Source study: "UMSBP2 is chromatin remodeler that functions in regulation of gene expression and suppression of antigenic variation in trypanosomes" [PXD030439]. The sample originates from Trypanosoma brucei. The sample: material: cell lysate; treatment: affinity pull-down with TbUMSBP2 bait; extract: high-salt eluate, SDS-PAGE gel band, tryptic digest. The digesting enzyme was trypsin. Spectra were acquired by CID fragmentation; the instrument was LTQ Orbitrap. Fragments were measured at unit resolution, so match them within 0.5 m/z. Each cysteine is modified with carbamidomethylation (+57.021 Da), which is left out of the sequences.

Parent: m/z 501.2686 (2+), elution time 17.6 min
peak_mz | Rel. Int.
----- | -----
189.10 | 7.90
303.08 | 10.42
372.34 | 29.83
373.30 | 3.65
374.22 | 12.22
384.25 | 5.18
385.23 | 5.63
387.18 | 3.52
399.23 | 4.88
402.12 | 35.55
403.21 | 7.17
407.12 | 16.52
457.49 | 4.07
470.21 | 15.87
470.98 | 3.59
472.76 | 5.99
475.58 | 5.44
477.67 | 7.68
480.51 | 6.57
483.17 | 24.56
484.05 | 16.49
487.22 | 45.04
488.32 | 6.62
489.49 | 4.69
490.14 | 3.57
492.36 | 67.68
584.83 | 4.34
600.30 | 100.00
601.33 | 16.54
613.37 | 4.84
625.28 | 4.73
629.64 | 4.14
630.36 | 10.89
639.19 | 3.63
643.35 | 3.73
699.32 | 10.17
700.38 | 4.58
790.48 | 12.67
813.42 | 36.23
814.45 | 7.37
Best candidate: STNVIDPQK
Est. probability: 99%
PTMs: none | Calculated monoisotopic mass: 1000.5189 Da | Precursor mass error: +3.7 ppm | Share of listed intensity explained: 79% | Source protein: Chaperone protein DnaJ, putative (30J2.30, Q585V4) | Taxon: Trypanosoma brucei | Order taken from the database: S1-T2, P7-K9
Explained peaks:
- 372.34: y3
- 487.22: y4
- 600.30: y5
- 699.32: y6
- 813.42: y7
- 407.12: y7^2
- 189.10: b2
- 303.08: b3
- 402.12: b4
- 630.36: b6
- 470.21: y4-NH3
- 384.25: b4-H2O
- 385.23: b4-NH3
- 613.37: b6-NH3
- 374.22: a4
- 492.36: parent-H2O^2
- 373.30: y3 M+1
- 403.21: b4 M+1
- 488.32: y4 M+1
- 601.33: y5 M+1
- 700.38: y6 M+1
- 814.45: y7 M+1